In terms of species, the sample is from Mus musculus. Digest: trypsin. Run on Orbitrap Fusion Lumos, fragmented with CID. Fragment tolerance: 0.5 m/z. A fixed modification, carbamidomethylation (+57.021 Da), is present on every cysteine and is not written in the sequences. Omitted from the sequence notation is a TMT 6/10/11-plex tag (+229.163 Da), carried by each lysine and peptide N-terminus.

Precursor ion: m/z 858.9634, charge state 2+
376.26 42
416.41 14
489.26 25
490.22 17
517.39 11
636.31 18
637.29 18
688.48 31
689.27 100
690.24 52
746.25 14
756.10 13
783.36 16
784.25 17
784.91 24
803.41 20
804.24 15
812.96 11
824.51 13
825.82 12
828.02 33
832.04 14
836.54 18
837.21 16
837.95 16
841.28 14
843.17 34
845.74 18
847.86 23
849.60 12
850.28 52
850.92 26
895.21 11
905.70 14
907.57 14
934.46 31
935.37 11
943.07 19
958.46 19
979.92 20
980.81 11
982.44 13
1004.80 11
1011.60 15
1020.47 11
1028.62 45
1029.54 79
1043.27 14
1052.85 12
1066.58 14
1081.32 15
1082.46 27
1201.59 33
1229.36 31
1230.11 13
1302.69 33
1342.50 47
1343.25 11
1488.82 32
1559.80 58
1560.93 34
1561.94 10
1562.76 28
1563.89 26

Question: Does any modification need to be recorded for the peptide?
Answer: No, nothing to report.

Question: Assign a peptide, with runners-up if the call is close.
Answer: WTGDNMFFIK
Match probability: 99%
Not ruled out: none found

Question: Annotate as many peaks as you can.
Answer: {"376.26": "y(1)", "636.31": "y(3)", "783.36": "y(4)", "1028.62": "y(6)", "517.39": "b(2)", "689.27": "b(4)", "803.41": "b(5)", "934.46": "b(6)", "489.26": "a(2) or y(2)", "850.28": "precursor-H2O++", "690.24": "b(4) iso1", "935.37": "b(6) iso1"}

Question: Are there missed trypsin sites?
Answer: It has none.

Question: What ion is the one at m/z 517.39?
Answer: m/z 517.39 is identified as b(2), representing the first 2 residues (WT), charge 1+.